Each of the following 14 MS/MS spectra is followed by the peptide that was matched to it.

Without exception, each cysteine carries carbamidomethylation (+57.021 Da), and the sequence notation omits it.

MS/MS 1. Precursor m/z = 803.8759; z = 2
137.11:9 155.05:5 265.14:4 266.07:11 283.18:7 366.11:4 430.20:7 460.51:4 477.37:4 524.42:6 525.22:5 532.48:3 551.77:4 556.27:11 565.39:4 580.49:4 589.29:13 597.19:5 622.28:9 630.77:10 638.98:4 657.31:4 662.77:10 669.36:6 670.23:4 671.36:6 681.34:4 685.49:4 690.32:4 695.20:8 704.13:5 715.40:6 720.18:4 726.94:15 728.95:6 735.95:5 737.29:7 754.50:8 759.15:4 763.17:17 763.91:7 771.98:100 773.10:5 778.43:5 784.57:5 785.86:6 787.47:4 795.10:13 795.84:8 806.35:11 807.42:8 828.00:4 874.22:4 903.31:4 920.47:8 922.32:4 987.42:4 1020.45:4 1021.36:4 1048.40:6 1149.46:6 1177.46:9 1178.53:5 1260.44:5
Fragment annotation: y1-H2O at 137.11, y1 at 155.05, y2-H2O at 265.14, y2-NH3 at 266.07, y2 at 283.18, y3 at 430.20, b4 at 556.27, b9^2+ at 589.29, b10^2+ at 662.77, b11^2+ at 726.94, a6 at 778.43, parent-H2O^2+ at 795.10, parent-NH3^2+ at 795.84, b6 at 806.35, b7-NH3 at 903.31, a8 at 1020.45, b8 at 1048.40, b9 at 1177.46, b9 M+1 at 1178.53
Shortlist: {"R(+10)MEELHNQEM(ox)QK(+8)": "99%"}
Source protein: Splicing factor, proline- and glutamine-rich (SFPQ, P23246)
Residues: 548-559

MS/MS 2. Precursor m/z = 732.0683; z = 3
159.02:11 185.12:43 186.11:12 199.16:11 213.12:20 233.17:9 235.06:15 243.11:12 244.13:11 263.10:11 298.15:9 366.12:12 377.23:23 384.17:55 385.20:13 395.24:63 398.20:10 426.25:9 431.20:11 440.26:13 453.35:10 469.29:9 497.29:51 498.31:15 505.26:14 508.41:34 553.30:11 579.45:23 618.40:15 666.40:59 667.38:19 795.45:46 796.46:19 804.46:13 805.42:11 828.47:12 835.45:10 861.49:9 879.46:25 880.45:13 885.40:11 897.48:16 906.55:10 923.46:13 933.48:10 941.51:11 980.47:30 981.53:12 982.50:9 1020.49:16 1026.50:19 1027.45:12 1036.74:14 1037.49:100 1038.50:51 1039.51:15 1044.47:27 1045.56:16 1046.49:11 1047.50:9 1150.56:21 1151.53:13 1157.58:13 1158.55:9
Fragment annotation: y1 at 185.12, y2 at 298.15, y3-H2O at 377.23, b3 at 384.17, b3 M+1 at 385.20, y3 at 395.24, a4 at 469.29, b4 at 497.29, b4 M+1 at 498.31, y4 at 508.41, y5 or b10^2+ at 579.45, y6 at 666.40, y6 M+1 at 667.38, y7 at 795.45, b8-H2O at 879.46, b8-H2O M+1 at 880.45, b8 at 897.48, y8 at 923.46, y9 at 980.47, y9 M+1 at 981.53, y10-NH3 at 1020.49, b9-H2O at 1026.50, b9-H2O M+1 at 1027.45, y10 at 1037.49, y10 M+1 at 1038.50, b9 at 1044.47, b9 M+1 at 1045.56, y11 at 1150.56, y11 M+1 at 1151.53, b10 at 1157.58, b10 M+1 at 1158.55
Shortlist: {"VFHLPTTTFIGGQESALPLR(+10)": "99%"}
Source protein: 2-oxoglutarate dehydrogenase complex component E1 (OGDH, Q02218)
Residues: 185-204

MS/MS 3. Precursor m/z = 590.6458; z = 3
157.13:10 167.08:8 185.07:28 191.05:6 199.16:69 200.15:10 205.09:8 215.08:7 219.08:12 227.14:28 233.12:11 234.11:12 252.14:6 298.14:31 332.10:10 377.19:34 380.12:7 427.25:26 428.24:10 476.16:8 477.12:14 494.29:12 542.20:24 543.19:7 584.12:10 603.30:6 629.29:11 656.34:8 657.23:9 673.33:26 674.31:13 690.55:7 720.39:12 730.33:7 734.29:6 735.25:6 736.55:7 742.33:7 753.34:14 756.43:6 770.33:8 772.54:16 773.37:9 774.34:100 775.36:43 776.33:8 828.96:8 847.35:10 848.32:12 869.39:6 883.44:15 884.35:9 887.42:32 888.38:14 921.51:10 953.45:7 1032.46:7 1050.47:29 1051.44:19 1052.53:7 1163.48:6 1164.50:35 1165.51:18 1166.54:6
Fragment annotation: y1-H2O at 167.08, y1 at 185.07, a2 at 199.16, b2 at 227.14, y2 or b3 at 298.14, y3 at 427.25, y3 M+1 at 428.24, y4 at 542.20, y4 M+1 at 543.19, y5-NH3 at 656.34, y5 at 673.33, y5 M+1 at 674.31, b7 at 720.39, y6-H2O at 756.43, y13^2+ at 772.54, y6 at 774.34, y6 M+1 at 775.36, y14^2+ at 828.96, y7-H2O at 869.39, b8 at 883.44, b8 M+1 at 884.35, y7 at 887.42, y7 M+1 at 888.38, y8-H2O at 1032.46, y8 at 1050.47, y8 M+1 at 1051.44, y9 at 1164.50, y9 M+1 at 1165.51
Shortlist: {"ILAGDK(+8)NYITMDELR(+10)": "99%"}
Source protein: Alpha-actinin-1 (ACTN1, P12814)
Residues: 835-849

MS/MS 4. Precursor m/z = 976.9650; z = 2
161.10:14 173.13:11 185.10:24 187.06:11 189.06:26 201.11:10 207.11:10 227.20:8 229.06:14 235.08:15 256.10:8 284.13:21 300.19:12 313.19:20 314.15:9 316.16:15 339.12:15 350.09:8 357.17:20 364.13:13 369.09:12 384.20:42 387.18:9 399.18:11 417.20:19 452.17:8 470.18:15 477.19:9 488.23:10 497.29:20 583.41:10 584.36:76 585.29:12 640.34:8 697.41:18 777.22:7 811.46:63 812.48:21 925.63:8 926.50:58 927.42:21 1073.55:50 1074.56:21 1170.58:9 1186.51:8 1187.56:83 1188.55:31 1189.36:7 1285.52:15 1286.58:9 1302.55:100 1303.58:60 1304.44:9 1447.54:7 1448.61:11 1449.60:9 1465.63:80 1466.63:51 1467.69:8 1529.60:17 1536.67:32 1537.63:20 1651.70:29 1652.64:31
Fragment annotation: a2 at 161.10, y1 at 185.10, b2 at 189.06, b3-H2O at 284.13, y2 at 313.19, y3 at 384.20, b4-H2O at 399.18, b4 at 417.20, b5-H2O at 470.18, b5 at 488.23, y4 at 497.29, y5 at 584.36, y5 M+1 at 585.29, y6 at 697.41, y7 at 811.46, y7 M+1 at 812.48, y8 at 926.50, y8 M+1 at 927.42, y9 at 1073.55, y9 M+1 at 1074.56, y10-NH3 at 1170.58, y10 at 1187.56, y10 M+1 at 1188.55, y11-NH3 at 1285.52, y11-NH3 M+1 at 1286.58, y11 at 1302.55, y11 M+1 at 1303.58, y12-H2O at 1447.54, y12-NH3 at 1448.61, y12-NH3 M+1 at 1449.60, y12 at 1465.63, y12 M+1 at 1466.63, y13 at 1536.67, y13 M+1 at 1537.63, y14 at 1651.70, y14 M+1 at 1652.64
Shortlist: {"TSIDAYDNFDNISLAQR(+10)": "99%"}
Source protein: Clathrin heavy chain 1 (CLTC, Q00610)
Residues: 1482-1498

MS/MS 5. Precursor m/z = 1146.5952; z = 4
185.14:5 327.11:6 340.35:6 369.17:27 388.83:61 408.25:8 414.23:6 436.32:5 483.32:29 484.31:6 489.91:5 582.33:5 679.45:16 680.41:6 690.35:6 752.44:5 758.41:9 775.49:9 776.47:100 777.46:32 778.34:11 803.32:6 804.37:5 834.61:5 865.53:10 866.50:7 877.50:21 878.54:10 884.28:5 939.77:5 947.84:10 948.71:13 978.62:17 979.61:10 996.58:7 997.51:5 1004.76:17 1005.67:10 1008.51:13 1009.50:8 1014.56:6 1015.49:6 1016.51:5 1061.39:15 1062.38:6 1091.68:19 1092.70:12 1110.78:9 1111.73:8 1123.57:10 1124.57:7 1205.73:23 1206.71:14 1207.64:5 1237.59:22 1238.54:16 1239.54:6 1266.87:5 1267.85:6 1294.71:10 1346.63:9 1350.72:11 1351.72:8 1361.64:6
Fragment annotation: y1 at 185.14, y6^2+ at 340.35, y3 at 369.17, y7^2+ at 388.83, y4 at 483.32, y4 M+1 at 484.31, b8^2+ at 489.91, y5 at 582.33, y6 at 679.45, y6 M+1 at 680.41, b6 at 752.44, y7-H2O at 758.41, y7 at 776.47, y7 M+1 at 777.46, b7 at 865.53, y8 at 877.50, y8 M+1 at 878.54, b8 at 978.62, b8 M+1 at 979.61, b17^2+ at 1004.76, y9 at 1008.51, y9 M+1 at 1009.50, y20^2+ or b18^2+ at 1061.39, b9 at 1091.68, b9 M+1 at 1092.70, b19^2+ at 1110.78, y10 at 1123.57, y10 M+1 at 1124.57, b10 at 1205.73, b10 M+1 at 1206.71, y11 at 1237.59, y11 M+1 at 1238.54, b22-H2O^2+ at 1266.87, y12 at 1350.72, y12 M+1 at 1351.72
Shortlist: {"K(+8)THLYTLILNPDNSFEILVDQSVVNSGNLLNDMTPPVNPSR(+10)": "99%"}
Source protein: Calnexin (CANX, P27824)
Residues: 234-274

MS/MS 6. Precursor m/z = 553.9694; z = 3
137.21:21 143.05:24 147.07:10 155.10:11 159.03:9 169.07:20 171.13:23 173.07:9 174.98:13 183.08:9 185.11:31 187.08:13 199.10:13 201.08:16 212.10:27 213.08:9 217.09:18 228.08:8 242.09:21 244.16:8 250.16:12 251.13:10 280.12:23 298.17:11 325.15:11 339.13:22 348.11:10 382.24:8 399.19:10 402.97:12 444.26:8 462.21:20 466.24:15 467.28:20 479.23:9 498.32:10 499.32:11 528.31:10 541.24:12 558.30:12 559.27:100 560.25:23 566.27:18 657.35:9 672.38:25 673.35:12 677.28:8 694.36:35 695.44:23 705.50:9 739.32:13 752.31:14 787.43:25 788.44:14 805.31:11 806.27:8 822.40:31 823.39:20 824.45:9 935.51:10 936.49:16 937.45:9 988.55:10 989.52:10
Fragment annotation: y1 at 185.11, b2 at 250.16, y2 at 348.11, y3-H2O or b4-NH3 at 444.26, y3 at 462.21, y4-H2O at 541.24, y4 at 559.27, y4 M+1 at 560.25, y12^2+ or b13^2+ at 657.35, y5 at 672.38, y5 M+1 at 673.35, y6 at 787.43, y6 M+1 at 788.44, b10 at 988.55
Shortlist: {"LK(+8)PNLGNGADLPNYR(+10)": "99%"}
Source protein: Nuclear migration protein nudC (NUDC, Q9Y266)
Residues: 159-173

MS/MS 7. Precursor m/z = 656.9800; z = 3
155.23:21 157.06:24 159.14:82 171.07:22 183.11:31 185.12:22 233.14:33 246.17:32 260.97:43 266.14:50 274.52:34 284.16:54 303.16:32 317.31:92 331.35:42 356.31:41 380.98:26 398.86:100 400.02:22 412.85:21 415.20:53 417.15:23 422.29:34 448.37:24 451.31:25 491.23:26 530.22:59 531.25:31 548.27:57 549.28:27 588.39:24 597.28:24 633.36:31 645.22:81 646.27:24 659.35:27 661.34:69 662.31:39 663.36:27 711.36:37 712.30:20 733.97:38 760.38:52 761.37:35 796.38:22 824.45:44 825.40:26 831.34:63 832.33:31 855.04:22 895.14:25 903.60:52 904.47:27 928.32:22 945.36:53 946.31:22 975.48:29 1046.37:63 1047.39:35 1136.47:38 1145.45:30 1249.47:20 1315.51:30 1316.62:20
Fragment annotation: y1 at 155.23, W immonium at 159.14, a2 at 233.14, b2 at 260.97, y2 at 284.16, y3 at 415.20, y4 at 530.22, y5 at 645.22, y5 M+1 at 646.27, y12^2+ at 733.97, y6 at 831.34, y6 M+1 at 832.33, y14^2+ at 855.04, y15^2+ at 903.60, y7-NH3 at 928.32, y7 at 945.36, y7 M+1 at 946.31, y8 at 1046.37, y8 M+1 at 1047.39
Shortlist: {"YPIEHGIITNWDDMEK(+8)": "99%"}

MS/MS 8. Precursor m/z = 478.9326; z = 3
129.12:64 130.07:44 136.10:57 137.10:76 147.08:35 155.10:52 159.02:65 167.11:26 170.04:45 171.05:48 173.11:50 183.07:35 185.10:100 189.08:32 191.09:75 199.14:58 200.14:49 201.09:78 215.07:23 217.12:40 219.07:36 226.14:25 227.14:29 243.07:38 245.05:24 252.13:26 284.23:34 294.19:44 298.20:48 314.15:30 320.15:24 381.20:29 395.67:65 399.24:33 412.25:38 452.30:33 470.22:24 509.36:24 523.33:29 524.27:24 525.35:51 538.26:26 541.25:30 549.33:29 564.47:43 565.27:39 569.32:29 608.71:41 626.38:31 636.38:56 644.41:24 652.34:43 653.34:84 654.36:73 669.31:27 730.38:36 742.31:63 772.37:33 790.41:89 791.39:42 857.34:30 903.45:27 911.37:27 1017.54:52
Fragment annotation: y1-H2O at 167.11, y1 at 185.10, a2 at 191.09, b2-H2O at 201.09, b2 at 219.07, y2 at 298.20, y6^2+ at 395.67, y7^2+ at 452.30, y8^2+ at 509.36, y4 at 525.35, b10^2+ at 569.32, y10^2+ at 608.71, y11^2+ at 644.41, y5 at 653.34, y6 at 790.41, y6 M+1 at 791.39, y7 at 903.45, y8 at 1017.54
Shortlist: {"FAAQNLHQNLIR(+10)": "99%"}
Source protein: Integrin-linked kinase-associated serine/threonine phosphatase 2C (ILKAP, Q9H0C8)
Residues: 162-173

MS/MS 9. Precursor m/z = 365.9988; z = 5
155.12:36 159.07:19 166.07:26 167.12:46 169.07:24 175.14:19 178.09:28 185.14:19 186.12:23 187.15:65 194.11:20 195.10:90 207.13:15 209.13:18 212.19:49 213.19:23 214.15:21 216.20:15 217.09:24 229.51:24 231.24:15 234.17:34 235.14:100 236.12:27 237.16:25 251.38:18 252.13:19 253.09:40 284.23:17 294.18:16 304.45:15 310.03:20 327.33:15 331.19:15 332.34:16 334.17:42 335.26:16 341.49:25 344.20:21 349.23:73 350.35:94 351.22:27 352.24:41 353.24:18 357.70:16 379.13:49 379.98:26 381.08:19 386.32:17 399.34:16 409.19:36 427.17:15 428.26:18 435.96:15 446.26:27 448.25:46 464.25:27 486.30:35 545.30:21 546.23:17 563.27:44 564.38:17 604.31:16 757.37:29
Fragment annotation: y1 at 155.12, b3^2+ or y3^2+ at 175.14, y2-H2O at 194.11, y2 at 212.19, b2-H2O at 234.17, b2 at 252.13, b3-H2O or y3-H2O at 331.19, y3 or b3 at 349.23, b6^2+ at 350.35, b8^2+ at 428.26, y8^2+ at 435.96, y4-H2O at 446.26, y4 at 464.25, b4 or y9^2+ at 486.30, y5-H2O at 545.30, y5 at 563.27, y7 at 757.37
Shortlist: {"DK(+8)PHVNVGTIGHVDHGK(+8)": "99%"}
Source protein: Elongation factor Tu, mitochondrial (TUFM, P49411)
Residues: 57-73

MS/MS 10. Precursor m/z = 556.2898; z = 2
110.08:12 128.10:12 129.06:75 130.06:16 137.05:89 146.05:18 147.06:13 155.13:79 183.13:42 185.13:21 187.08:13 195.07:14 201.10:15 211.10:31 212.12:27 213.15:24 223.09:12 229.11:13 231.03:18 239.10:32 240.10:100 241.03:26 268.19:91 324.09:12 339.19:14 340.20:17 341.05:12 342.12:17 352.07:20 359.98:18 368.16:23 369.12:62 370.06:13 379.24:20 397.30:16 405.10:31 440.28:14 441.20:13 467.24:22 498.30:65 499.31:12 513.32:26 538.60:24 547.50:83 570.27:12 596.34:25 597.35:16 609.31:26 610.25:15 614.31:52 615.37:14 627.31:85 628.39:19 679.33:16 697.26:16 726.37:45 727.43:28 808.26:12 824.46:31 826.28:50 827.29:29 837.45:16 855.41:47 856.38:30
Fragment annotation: y1-H2O at 137.05, y1 at 155.13, a2 at 229.11, b2-H2O at 239.10, b2-NH3 at 240.10, y2 at 268.19, b3-H2O at 368.16, b3-NH3 at 369.12, b3-NH3 M+1 at 370.06, y3-H2O at 379.24, y3 at 397.30, b4-H2O at 467.24, y4 at 498.30, y4 M+1 at 499.31, parent-H2O^2+ at 547.50, b5-H2O at 596.34, y5-H2O at 609.31, b5 at 614.31, b5 M+1 at 615.37, y5 at 627.31, y5 M+1 at 628.39, b6-H2O at 697.26, y6 at 726.37, y6 M+1 at 727.43, y7-H2O at 837.45, y7 at 855.41, y7 M+1 at 856.38
Shortlist: {"QQEVETELK(+8)": "99%"}
Source protein: U1 small nuclear ribonucleoprotein 70 kDa (SNRNP70, P08621)
Residues: 79-87

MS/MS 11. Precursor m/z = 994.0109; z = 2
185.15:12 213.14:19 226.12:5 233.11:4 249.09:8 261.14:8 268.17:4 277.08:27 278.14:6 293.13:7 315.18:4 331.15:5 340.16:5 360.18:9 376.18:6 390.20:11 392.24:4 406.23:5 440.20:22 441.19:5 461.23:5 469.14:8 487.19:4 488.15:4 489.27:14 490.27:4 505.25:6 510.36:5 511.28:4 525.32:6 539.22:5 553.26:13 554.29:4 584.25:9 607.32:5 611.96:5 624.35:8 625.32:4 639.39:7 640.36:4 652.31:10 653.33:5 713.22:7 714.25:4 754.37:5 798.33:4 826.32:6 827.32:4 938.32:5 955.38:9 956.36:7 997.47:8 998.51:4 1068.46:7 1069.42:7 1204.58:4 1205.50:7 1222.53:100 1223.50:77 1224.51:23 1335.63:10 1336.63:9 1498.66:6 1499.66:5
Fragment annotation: a2 at 185.15, b2 at 213.14, y2 at 268.17, b3 at 360.18, a4 at 461.23, b4 at 489.27, b4 M+1 at 490.27, y4 at 510.36, y10^2+ at 611.96, a5 at 624.35, y5 at 639.39, y5 M+1 at 640.36, b5 at 652.31, b5 M+1 at 653.33, y6 at 754.37, y8 at 997.47, y8 M+1 at 998.51, y10-H2O at 1204.58, y10 at 1222.53, y10 M+1 at 1223.50, y11 at 1335.63, y11 M+1 at 1336.63, y12 at 1498.66, y12 M+1 at 1499.66
Shortlist: {"VLFEYIPQNEDELELK(+8)": "99%"}
Source protein: CD2-associated protein (CD2AP, Q9Y5K6)
Residues: 115-130

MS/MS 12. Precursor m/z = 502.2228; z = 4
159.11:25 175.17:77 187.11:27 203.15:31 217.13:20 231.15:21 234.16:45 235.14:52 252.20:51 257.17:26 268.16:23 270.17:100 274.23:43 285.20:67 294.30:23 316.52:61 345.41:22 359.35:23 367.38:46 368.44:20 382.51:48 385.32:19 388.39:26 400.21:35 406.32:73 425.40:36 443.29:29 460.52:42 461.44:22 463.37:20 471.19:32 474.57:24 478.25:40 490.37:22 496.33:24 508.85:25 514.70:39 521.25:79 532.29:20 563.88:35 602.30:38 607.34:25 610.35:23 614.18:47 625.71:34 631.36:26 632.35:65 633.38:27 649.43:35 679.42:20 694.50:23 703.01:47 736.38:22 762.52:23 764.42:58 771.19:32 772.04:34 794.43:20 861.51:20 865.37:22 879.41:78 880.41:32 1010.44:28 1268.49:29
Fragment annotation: a2 at 175.17, b2 at 203.15, y2 at 270.17, y3-H2O at 388.39, y3 at 406.32, y12^3+ at 514.70, y4 at 521.25, y13^3+ at 563.88, b5 at 602.30, y5-H2O at 631.36, y5 at 649.43, b11^2+ at 679.42, y11^2+ at 703.01, y12-H2O^2+ at 762.52, y6 at 764.42, y12^2+ at 771.19, y7-H2O at 861.51, y7 at 879.41, y7 M+1 at 880.41, y8 at 1010.44, y10 at 1268.49
Shortlist: {"MADFHK(+8)EEMDDQDK(+8)DK(+8)": "99%"}
Source protein: Thyroid hormone receptor-associated protein 3 (THRAP3, Q9Y2W1)
Residues: 422-437

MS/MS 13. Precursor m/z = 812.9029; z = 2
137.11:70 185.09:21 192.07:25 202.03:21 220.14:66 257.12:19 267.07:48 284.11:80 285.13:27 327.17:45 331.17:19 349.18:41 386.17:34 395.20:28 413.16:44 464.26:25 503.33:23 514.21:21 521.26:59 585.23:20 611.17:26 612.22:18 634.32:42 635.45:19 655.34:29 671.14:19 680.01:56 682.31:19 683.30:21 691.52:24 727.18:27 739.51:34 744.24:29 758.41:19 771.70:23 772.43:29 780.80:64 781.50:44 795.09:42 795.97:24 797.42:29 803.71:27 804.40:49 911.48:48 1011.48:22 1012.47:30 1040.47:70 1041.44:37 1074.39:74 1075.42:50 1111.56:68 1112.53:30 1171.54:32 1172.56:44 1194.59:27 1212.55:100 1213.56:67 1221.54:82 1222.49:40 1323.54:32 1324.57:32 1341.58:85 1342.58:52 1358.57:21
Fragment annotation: y1-H2O at 137.11, b2-NH3 at 267.07, b2 at 284.11, y3 at 327.17, b3-H2O at 395.20, b3 at 413.16, y4 at 464.26, y5-H2O at 503.33, b4 at 514.21, y5 at 521.26, b5 at 585.23, y6 at 634.32, y6 M+1 at 635.45, y13^2+ at 739.51, y7 at 797.42, parent-H2O^2+ at 803.71, y8 at 911.48, y9 at 1040.47, y9 M+1 at 1041.44, y10 at 1111.56, y10 M+1 at 1112.53, y11-H2O at 1194.59, y11 at 1212.55, y11 M+1 at 1213.56, y12 at 1341.58, y12 M+1 at 1342.58
Shortlist: {"M(ox)K(+8)ETAENYLGHTAK(+8)": "99%"}
Source protein: Stress-70 protein, mitochondrial (HSPA9, P38646)
Residues: 174-187

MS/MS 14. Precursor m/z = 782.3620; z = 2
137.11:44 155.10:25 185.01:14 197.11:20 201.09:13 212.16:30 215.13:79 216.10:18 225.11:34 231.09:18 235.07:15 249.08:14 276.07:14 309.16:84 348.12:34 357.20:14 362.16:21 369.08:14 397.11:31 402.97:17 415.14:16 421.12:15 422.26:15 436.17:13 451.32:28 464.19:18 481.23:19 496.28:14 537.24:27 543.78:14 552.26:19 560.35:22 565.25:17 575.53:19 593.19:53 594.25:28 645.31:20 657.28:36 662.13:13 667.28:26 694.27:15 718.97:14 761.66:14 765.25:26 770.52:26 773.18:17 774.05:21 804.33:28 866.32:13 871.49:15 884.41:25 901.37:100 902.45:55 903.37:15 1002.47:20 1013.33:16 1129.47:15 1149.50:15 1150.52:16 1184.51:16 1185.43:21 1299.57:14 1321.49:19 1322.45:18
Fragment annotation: y1-H2O at 137.11, y1 at 155.10, y2 at 212.16, a2 at 215.13, b2-H2O at 225.11, y3 at 309.16, b4-H2O at 397.11, b4 at 415.14, y8^2+ at 451.32, y5 at 552.26, y10^2+ at 575.53, b6-H2O at 645.31, y6 at 667.28, parent-H2O^2+ at 773.18, y7 at 804.33, y8-NH3 at 884.41, y8 at 901.37, y8 M+1 at 902.45, y9 at 1002.47, y10 at 1149.50, y12 at 1321.49, y12 M+1 at 1322.45
Shortlist: {"ELGDFTPHDNEPGK(+8)": "99%"}
Source protein: PAX3- and PAX7-binding protein 1 (PAXBP1, Q9Y5B6)
Residues: 237-250

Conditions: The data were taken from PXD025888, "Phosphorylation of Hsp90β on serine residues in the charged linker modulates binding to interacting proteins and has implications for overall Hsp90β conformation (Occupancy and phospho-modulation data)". Biological source: Homo sapiens. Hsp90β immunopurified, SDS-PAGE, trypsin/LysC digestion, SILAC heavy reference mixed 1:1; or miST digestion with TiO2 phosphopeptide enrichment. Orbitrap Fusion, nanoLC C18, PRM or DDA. Acquired on Orbitrap Fusion. Fragments were measured at unit resolution, so match them within 0.5 m/z.